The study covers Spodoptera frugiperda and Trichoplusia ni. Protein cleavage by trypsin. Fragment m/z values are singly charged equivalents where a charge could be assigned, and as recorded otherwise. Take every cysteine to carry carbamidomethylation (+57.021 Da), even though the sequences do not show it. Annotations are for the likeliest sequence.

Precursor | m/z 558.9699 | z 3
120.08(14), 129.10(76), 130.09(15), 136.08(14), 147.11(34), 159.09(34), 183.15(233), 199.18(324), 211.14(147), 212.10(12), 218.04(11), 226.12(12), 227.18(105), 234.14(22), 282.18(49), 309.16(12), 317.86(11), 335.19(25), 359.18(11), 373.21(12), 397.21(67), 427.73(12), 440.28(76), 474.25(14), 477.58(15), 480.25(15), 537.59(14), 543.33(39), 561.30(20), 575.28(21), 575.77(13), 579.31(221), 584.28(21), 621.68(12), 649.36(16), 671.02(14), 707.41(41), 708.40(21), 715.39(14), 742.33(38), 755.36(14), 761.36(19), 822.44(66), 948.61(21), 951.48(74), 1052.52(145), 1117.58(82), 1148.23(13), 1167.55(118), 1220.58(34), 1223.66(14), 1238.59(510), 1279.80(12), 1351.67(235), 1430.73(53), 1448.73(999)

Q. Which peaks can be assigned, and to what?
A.
- imm(F), 120.08
- y1-H2O, 129.10
- y1-NH3, 130.09
- y1, 147.11
- int(LP-CO), 183.15
- a2, 199.18
- int(LP), 211.14
- b2, 227.18
- y2, 234.14
- int(PLA), 282.18
- y3, 335.19
- int(PLAD), 397.21
- y5-H2O, 561.30
- y10-H2O(2+), 575.28
- y10-NH3(2+), 575.77
- y5, 579.31
- y10(2+), 584.28
- y6, 707.41
- y7, 822.44
- y8, 951.48
- y9, 1052.52
- y10, 1167.55
- y11-H2O, 1220.58
- y11, 1238.59
- y12, 1351.67
- y13-H2O, 1430.73
- y13, 1448.73

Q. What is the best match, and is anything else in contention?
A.
1. LLPLADTEDKPFTSK (confident, 99%)